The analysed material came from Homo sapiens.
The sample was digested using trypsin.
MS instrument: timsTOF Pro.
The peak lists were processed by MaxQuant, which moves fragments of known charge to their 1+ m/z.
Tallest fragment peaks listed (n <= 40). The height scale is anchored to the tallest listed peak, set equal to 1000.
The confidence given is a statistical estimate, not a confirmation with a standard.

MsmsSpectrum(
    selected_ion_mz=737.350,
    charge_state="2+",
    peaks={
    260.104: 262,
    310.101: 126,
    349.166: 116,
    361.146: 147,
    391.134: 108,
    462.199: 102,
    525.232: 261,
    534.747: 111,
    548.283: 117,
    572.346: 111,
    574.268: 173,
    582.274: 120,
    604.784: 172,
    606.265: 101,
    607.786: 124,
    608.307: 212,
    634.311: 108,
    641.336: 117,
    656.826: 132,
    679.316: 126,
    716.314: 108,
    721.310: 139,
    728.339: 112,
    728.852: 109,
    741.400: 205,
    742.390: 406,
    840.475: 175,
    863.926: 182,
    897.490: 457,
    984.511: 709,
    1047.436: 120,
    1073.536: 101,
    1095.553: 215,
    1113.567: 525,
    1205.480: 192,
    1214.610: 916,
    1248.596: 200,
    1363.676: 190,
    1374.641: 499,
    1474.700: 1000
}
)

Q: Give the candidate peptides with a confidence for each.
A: VC(cam)TESGVTQDHIK (secure, 99%)

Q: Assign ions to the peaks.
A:
ion	m/z
y6	741.400
y7	840.475
y8	897.490
y9	984.511
y10	1113.567
y11	1214.610
y12	1374.641
b2	260.104
y10-H2O	1095.553
y10-H2O++	548.283
y12-NH3++	679.316
prec-H2O++	728.339
prec-NH3++	728.852
internal C(cam)TE	391.134

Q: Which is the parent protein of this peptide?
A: Myotubularin-related protein 13 (SBF2, Q86WG5), residues 826 to 838.

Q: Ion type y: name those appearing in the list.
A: y6, y7, y8, y9, y10, y11 and y12.

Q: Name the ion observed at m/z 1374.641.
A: m/z: 1374.641 | Ion: y12 | Description: the last 12 residues (CTESGVTQDHIK), charge 1+